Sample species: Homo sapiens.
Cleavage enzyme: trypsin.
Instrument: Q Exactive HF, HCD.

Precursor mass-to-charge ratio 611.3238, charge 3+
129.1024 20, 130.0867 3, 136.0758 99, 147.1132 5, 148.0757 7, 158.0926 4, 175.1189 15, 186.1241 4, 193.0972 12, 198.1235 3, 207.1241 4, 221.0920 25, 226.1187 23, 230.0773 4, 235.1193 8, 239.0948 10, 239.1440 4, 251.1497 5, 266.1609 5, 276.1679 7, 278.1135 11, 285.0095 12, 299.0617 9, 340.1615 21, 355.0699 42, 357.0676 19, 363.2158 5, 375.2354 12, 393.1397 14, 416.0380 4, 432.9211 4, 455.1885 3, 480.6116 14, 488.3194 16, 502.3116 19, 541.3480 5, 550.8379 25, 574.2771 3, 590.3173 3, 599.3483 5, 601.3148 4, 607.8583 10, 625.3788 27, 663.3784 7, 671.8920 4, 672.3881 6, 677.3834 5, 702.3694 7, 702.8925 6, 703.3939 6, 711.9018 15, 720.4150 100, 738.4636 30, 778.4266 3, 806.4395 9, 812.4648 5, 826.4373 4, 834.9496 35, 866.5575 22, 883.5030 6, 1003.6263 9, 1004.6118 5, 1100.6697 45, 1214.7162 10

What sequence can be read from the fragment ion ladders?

The neutral mass calculated from the precursor m/z 611.3238 and charge 3+ is 1830.950 Da.

We read the y series from the C-terminus, starting from water plus a proton (19.018):
y1 175.1189: +156.1011 = R
y2 276.1679: +101.0490 = T
y3 375.2354: +99.0675 = V
y4 488.3194: +113.0840 = L/I
y5 625.3788: +137.0594 = H
y6 738.4636: +113.0848 = L/I
y7 866.5575: +128.0939 = K
y9 1100.6697: +234.1122 = maybe A + Y, or F + S, or H + P; order not shown
y10 1214.7162: +114.0465 = N
Beyond the last y ion, up to the whole peptide (MH+): 617.24 = an unassigned stretch

In the b series, reading runs from the N-terminus and begins at a proton (1.007):
b2 221.0920: +220.0847 = maybe G + Y; order not shown
b3 278.1135: +57.0215 = G
b4 393.1397: +115.0262 = D

b 393.1397 plus y 1214.7162 differs from the neutral mass plus two protons by 225.11 = maybe P + Q; order not shown

Combined: (220.0847 Da)GD(225.11 Da)N(234.1122 Da)KLHLVTR. These steps give only the mass of each gap. Read L as L or I.

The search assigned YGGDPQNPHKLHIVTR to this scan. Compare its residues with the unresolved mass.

220.0847 Da is YG, whose residues add up to 220.085.
225.11 Da is PQ, whose residues add up to 225.111.
234.1122 Da is PH, whose residues add up to 234.112.
Its calculated mass is 1830.949 Da, and the precursor gives 1830.950.

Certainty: 99%
Annotated peaks: 136.0758 = imm Y; 158.0926 = y1-NH3; 175.1189 = y1; 193.0972 = a2; 198.1235 = internal-PQ-CO; 207.1241 = internal-PH-CO; 221.0920 = b2; 226.1187 = internal-PQ; 230.0773 = internal-GGD; 235.1193 = internal-PH; 251.1497 = internal-LH; 266.1609 = internal-HK; 276.1679 = y2; 278.1135 = b3; 340.1615 = internal-PQN; 363.2158 = internal-PHK; 375.2354 = y3; 393.1397 = b4; 455.1885 = internal-DPQN; 488.3194 = y4; 502.3116 = y8²⁺; 550.8379 = y9²⁺; 574.2771 = internal-PQNPH; 599.3483 = y10-NH3²⁺; 607.8583 = y10²⁺; 625.3788 = y5; 663.3784 = y11-NH3²⁺; 671.8920 = y11²⁺; 672.3881 = y11²⁺ 13C; 702.3694 = internal-PQNPHK; 711.9018 = y12-NH3²⁺; 720.4150 = y12²⁺; 738.4636 = y6; 806.4395 = y14²⁺; 826.4373 = y15-NH3²⁺; 834.9496 = y15²⁺; 866.5575 = y7; 1100.6697 = y9; 1214.7162 = y10